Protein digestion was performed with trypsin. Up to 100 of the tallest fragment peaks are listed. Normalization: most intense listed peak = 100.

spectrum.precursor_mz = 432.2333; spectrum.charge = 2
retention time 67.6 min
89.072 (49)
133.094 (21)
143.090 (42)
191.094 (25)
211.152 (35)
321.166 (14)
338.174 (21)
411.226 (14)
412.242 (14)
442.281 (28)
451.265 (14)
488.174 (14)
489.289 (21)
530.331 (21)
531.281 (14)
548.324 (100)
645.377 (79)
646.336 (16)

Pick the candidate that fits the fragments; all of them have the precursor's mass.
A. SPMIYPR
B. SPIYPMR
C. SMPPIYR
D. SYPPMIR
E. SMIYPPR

Answer: C, SMPPIYR.

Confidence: 95%
Interpreted peaks:
m/z 451.265: y3
m/z 548.324: y4
m/z 645.377: y5